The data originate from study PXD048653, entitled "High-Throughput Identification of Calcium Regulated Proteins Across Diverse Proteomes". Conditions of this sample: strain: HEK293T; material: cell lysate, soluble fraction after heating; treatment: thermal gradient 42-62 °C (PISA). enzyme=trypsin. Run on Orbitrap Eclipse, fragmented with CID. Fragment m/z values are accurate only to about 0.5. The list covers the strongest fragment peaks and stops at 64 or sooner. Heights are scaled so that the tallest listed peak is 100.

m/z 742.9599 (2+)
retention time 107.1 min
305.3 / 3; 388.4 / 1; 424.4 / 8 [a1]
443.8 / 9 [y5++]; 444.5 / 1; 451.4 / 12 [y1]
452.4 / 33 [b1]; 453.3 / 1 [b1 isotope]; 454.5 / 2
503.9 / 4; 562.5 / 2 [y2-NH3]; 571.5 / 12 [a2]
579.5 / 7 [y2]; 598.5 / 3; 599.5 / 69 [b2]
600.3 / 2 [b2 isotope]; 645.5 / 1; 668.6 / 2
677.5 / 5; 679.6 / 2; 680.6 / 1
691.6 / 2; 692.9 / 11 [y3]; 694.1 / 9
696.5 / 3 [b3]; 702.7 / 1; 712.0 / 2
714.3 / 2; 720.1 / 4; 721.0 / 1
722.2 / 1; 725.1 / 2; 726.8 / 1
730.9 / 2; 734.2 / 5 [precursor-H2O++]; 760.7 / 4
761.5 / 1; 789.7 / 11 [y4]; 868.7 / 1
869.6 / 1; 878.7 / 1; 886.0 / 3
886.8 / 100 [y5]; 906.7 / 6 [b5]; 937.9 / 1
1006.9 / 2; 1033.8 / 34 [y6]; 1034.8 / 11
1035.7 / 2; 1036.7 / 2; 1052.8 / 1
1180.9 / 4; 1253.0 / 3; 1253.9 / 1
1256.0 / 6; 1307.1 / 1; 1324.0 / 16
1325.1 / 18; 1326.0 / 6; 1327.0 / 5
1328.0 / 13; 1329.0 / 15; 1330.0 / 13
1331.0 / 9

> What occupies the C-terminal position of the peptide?
Lysine, symbol K.

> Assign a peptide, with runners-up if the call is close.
{"[TMTpro]-FFPPLQK[TMTpro]": "confident, 99%"}

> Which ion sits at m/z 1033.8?
m/z 1033.8 = y6; the last 6 residues (FPPLQK), charge 1+.

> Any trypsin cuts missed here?
No, none.